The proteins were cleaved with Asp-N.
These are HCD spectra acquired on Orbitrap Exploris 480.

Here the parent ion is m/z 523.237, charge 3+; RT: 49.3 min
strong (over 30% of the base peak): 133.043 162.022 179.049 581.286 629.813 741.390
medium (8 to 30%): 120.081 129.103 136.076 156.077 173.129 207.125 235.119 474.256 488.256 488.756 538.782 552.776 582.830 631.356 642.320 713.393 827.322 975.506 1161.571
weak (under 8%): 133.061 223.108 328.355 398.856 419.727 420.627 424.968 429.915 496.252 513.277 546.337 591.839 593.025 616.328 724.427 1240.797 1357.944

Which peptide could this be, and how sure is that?
DRLQEVPHEGPMC(cam)
Estimated confidence: 99%
Next best: n/a

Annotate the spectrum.
y1 = 179.049 | b10²⁺ = 581.286 | b6 = 741.390 | Imm-C(cam) = 133.043 | b11²⁺ = 629.813 | b5 = 642.320 | b9²⁺ = 552.776 | int(PH) = 235.119 | a6 = 713.393 | y7 = 827.322 | b8²⁺ = 488.256 | b8 = 975.506 | int(PH-CO) = 207.125 | b10 = 1161.571 | b7²⁺ = 419.727 | b4 = 513.277 | b4-NH3 = 496.252

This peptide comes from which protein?
Serine/threonine-protein phosphatase (LOC113499516, A0A7E5W6G5), residues 184 to 196.

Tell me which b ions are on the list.
b4, b5, b6, b7, b8, b9, b10 and b11.